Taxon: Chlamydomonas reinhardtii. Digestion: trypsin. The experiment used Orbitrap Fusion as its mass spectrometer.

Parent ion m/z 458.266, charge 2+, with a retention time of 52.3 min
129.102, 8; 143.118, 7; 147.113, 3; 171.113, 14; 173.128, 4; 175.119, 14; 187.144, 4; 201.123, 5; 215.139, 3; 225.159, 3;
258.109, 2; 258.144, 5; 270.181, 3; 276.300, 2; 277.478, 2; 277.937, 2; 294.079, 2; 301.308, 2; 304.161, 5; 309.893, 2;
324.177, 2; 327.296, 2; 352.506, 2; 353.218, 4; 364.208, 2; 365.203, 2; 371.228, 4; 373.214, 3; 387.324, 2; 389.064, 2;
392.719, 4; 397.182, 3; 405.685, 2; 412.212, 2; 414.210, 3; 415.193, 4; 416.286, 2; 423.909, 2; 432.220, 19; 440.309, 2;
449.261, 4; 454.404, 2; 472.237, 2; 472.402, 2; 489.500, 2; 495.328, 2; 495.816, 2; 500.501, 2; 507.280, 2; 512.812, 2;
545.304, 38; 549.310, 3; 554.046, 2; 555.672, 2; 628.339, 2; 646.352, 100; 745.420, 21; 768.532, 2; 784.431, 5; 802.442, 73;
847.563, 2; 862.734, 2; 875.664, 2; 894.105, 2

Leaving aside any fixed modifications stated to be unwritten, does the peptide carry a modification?
No modifications to list.

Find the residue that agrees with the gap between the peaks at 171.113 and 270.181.
For a gap of 99.068, the match is valine (V), with residue mass 99.068.

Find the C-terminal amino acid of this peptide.
The residue is arginine (R).

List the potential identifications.
LGVTLQER
ID confidence: confident, 99%

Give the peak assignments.
| m/z | ion |
|---|---|
| 143.12 | a2 |
| 171.11 | b2 |
| 173.13 | internal VT-CO |
| 175.12 | y1 |
| 187.14 | internal TL-CO |
| 201.12 | internal VT |
| 215.14 | internal TL |
| 258.11 | internal QE |
| 258.14 | internal GVT |
| 270.18 | b3 |
| 304.16 | y2 |
| 353.22 | b4-H2O |
| 364.21 | y6-H2O^2+ |
| 371.23 | b4 |
| 373.21 | y6^2+ |
| 392.72 | y7-H2O^2+ |
| 414.21 | y3-H2O |
| 415.19 | y3-NH3 |
| 432.22 | y3 |
| 449.26 | parent-H2O^2+ |
| 472.24 | internal TLQE |
| 545.30 | y4 |
| 628.34 | y5-H2O |
| 646.35 | y5 |
| 745.42 | y6 |
| 784.43 | y7-H2O |
| 802.44 | y7 |

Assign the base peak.
m/z 646.352: y5, the last 5 residues (TLQER), charge 1+.